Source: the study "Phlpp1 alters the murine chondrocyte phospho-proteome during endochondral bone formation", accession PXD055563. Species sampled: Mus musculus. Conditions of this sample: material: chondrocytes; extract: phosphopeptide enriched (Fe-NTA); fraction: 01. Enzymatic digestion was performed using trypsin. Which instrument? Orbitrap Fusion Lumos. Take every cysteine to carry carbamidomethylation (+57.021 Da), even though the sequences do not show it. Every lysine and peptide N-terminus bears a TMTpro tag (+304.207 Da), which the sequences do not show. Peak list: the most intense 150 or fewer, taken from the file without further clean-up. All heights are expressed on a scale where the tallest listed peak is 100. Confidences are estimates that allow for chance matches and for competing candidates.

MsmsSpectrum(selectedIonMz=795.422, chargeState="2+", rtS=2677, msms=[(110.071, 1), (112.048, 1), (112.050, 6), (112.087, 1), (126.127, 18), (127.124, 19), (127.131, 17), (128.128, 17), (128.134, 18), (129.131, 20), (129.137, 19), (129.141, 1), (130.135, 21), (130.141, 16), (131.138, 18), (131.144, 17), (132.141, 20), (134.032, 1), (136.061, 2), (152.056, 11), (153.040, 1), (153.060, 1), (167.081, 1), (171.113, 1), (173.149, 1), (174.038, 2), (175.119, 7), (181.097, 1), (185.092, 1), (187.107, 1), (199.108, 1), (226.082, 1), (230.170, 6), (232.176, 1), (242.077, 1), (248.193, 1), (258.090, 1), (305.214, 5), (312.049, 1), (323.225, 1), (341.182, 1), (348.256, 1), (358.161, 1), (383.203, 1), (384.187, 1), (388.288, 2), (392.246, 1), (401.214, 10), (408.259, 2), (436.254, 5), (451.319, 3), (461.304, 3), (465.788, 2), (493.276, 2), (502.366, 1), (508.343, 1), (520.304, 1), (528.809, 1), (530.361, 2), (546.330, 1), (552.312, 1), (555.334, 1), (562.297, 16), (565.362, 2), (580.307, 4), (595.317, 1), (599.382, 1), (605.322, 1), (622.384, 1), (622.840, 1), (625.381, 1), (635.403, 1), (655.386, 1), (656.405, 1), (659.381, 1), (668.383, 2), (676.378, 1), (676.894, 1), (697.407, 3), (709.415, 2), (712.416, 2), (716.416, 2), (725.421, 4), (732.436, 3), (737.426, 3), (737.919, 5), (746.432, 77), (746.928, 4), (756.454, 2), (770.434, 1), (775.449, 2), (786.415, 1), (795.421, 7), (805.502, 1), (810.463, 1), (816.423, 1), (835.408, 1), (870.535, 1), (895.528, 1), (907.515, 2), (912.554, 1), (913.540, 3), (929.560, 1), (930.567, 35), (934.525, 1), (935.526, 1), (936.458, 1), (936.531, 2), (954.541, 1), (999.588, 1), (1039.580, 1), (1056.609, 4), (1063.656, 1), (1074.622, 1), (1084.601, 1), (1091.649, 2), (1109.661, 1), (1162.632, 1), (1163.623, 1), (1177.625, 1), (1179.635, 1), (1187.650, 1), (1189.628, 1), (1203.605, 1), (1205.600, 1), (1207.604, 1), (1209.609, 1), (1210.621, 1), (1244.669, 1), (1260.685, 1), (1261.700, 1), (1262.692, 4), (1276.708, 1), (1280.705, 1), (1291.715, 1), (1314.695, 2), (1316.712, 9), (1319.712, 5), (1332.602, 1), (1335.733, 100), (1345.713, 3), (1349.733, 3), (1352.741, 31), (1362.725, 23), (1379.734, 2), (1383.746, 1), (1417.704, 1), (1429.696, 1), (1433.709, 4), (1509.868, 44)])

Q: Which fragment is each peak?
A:
112.09  imm. R-17
126.13  reporter
127.12  reporter
127.13  reporter
128.13  reporter
128.13  reporter
129.13  reporter
129.14  reporter
129.14  reporter
130.14  reporter
130.14  reporter
131.14  reporter
131.14  reporter
132.14  reporter
175.12  y1
305.21  tag ion
383.20  y3-18
384.19  y3-17
401.21  y3
408.26  a1
436.25  b1
465.79  y5^2+
493.28  b2
528.81  y7-98^2+
546.33  b5-98^2+
562.30  b3-98
595.32  b5^2+
659.38  b7-98^2+
746.43  precursor-98^2+
746.93  precursor-98^2+ M+1
756.45  int(PKPE)
786.42  precursor-18^2+
795.42  precursor^2+
912.55  y5-18
913.54  y5-17
930.57  y5
999.59  y6-98
1056.61  y7-98
1091.65  b5-98
1189.63  b5

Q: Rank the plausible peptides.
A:
* MGS(+79.97)PKPER (prob. 98%)

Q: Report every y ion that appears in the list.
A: y1, y3 and y5.